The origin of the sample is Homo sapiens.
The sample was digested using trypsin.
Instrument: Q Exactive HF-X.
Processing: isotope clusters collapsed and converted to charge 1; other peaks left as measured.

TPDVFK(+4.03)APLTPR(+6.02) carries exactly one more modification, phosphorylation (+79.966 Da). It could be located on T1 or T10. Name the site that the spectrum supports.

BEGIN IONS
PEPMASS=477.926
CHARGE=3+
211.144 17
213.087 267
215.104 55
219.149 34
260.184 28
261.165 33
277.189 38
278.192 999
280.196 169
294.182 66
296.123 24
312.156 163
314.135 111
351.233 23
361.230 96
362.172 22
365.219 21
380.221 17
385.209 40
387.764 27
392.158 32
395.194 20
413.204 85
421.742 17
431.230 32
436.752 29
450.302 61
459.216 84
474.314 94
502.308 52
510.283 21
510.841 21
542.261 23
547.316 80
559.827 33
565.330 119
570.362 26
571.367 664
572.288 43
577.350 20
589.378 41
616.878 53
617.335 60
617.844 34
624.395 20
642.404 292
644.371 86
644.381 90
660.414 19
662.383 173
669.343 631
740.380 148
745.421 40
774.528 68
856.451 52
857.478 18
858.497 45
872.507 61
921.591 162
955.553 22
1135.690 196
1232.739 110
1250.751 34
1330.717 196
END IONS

Site: T10. Peptide: TPDVFK(+4.03)APLT(+79.97)PR(+6.02). Fits T10, not T1: y5 at 669.343, y6 at 740.380 and y11 at 1330.717.

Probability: 0.99
Peak annotations: y2 278.192; y4 572.288; y5 669.343; y6 740.380; y7 872.507; y7++ 436.752; y8++ 510.283; y9++ 559.827; y10++ 617.335; y11 1330.717; b3 314.135; b4 413.204; y2-H2O 260.184; y2-NH3 261.165; y3-H3PO4 361.230; y4-H3PO4 474.314; y5-H3PO4 571.367; y6-H3PO4 642.404; y7-H3PO4 774.528; y7-H3PO4++ 387.764; y8-H3PO4 921.591; y9-H3PO4++ 510.841; y10-H3PO4 1135.690; y11-H3PO4 1232.739; y11-H3PO4++ 616.878; b3-H2O 296.123; b4-H2O 395.194; b5-H2O 542.261; b7-H2O 745.421; b8-H2O++ 421.742; b9-H2O 955.553; a4 385.209; internal PL 211.144; internal PD 213.087; internal DV 215.104; internal FK(+4.03) 280.196; internal PDV 312.156; internal FK(+4.03)A 351.233; internal DVF 362.172; internal PLT(+79.97) 392.158; internal VFK(+4.03)A 450.302; internal PDVFK(+4.03)A 662.383; y10++ isotope 617.844